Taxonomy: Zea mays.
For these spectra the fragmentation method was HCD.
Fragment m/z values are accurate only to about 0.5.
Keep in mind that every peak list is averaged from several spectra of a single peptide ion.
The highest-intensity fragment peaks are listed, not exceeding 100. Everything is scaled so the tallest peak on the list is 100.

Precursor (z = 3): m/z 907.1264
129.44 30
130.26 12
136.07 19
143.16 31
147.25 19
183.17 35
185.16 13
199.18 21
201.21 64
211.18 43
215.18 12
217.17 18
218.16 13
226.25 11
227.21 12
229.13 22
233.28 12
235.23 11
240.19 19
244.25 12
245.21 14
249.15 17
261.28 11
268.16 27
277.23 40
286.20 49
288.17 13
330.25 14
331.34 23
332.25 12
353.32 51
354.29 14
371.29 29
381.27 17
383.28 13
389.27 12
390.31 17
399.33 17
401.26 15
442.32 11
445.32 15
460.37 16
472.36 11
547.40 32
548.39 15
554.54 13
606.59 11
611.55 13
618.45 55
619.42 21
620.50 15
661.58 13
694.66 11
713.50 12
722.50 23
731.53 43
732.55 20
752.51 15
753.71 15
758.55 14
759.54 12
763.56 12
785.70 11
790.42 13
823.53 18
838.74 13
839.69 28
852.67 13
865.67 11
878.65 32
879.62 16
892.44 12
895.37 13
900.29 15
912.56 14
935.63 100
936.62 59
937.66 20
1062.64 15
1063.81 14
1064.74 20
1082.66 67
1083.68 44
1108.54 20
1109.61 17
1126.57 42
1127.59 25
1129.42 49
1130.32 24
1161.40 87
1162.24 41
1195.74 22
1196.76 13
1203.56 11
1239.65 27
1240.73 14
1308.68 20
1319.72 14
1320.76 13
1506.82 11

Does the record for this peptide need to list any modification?
Yes. Modification(s): oxidation on M9.

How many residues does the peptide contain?
Its length is 26 residues.

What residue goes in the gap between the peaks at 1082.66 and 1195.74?
The interval measures 113.08 and matches leucine or isoleucine (L/I), residue mass 113.08.

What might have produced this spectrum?
EVGIPPHLM[Oxidation]SGSSSELFGFIASELAK (0.99)

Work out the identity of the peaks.
935.63,y9
1161.40,y22^2
1082.66,y10
201.21,a2
936.62,y9 13C
618.45,y6
286.20,b3
1083.68,y10 13C
211.18,b2-H2O
731.53,y7
878.65,y8
547.40,y5
371.29,a4
331.34,y3
1195.74,y11
229.13,b2
619.42,y6 13C
732.55,y7 13C
1308.68,b13
147.25,y1
399.33,b4
381.27,b4-H2O
879.62,y8 13C
460.37,y4
548.39,y5 13C
912.56,b18-H2O^2
1196.76,y11 13C
611.55,b12^2
713.50,y7-H2O
865.67,y17^2
1506.82,b15-H2O
442.32,y4-H2O

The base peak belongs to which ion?
At m/z 935.63: y9, corresponding to the last 9 residues (GFIASELAK), charge 1+.

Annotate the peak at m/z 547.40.
m/z 547.40 is assigned as y5, that is, the last 5 residues (SELAK), charge 1+.

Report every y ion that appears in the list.
y1, y3, y4, y5, y6, y7, y8, y9, y10, y11, y17 and y22.